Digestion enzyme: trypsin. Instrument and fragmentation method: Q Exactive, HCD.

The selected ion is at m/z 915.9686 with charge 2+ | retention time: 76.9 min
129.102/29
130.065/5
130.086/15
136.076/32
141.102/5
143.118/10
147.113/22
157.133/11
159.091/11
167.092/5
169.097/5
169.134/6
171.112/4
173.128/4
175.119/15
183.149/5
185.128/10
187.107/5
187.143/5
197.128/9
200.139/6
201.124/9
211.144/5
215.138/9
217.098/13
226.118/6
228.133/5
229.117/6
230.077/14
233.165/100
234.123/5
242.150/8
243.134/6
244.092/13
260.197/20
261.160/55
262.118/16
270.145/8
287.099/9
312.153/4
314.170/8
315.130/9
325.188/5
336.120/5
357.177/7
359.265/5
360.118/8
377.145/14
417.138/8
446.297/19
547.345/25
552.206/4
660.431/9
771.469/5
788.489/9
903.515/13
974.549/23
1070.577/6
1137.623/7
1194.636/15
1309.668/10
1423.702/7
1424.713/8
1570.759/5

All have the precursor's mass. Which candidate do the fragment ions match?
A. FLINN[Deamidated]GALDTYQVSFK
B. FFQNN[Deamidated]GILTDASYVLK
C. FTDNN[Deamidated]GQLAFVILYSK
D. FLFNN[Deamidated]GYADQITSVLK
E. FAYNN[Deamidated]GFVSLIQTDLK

D, i.e. FLFNN[Deamidated]GYADQITSVLK.

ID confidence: secure
Ion assignments: 233.165 (a2), 261.160 (b2), 136.076 (Imm-Y), 129.102 (y1-18), 547.345 (y5), 974.549 (y9), 147.113 (y1), 260.197 (y2), 446.297 (y4), 262.118 (int FN), 130.086 (y1-17), 1194.636 (y11), 230.077 (int NN[Deamidated]), 377.145 (int FNN[Deamidated]), 244.092 (int DQ), 903.515 (y8), 1309.668 (y12), 315.130 (int ADQ), 788.489 (y7), 215.138 (int IT), 660.431 (y6), 287.099 (int NN[Deamidated]G), 197.128 (int IT-18), 242.150 (int QI), 1424.713 (y13+i), 1423.702 (y13), 1137.623 (y10), 357.177 (int DQI), 187.107 (int SV), 169.097 (int SV-18), 187.143 (int IT-28), 336.120 (int N[Deamidated]GY), 234.123 (int FN-28), 359.265 (y3), 771.469 (y7-17)